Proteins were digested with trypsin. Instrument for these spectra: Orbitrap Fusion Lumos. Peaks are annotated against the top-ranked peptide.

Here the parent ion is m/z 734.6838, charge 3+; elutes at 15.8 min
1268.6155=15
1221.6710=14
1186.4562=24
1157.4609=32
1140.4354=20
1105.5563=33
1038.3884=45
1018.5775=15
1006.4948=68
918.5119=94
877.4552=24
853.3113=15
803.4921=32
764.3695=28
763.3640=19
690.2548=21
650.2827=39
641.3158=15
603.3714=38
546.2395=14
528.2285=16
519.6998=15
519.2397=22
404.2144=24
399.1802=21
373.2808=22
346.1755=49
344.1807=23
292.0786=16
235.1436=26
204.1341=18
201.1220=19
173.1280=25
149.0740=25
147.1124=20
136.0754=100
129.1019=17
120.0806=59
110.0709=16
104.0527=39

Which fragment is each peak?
{"104.05": "Imm-M", "110.07": "Imm-H", "120.08": "Imm-F", "129.10": "y1-H2O", "136.08": "Imm-Y", "147.11": "y1", "173.13": "int(SI-CO)", "201.12": "int(SI)", "292.08": "b2", "344.18": "int(ITE)", "373.28": "y3", "399.18": "int(NFH)", "519.70": "b8++", "603.37": "y5", "690.25": "b5", "803.49": "y7", "853.31": "b6", "918.51": "y8", "1038.39": "b8", "1221.67": "y11"}

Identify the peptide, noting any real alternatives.
MC(+57.02)NFHYQGFVDSITELLK (99%)

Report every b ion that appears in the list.
b2, b5, b6 and b8.

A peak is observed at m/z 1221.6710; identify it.
For m/z 1221.6710, the assignment is y11: the last 11 residues (GFVDSITELLK), charge 1+.

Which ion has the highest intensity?
Peak m/z 136.0754 -> Imm-Y: the immonium ion of tyrosine.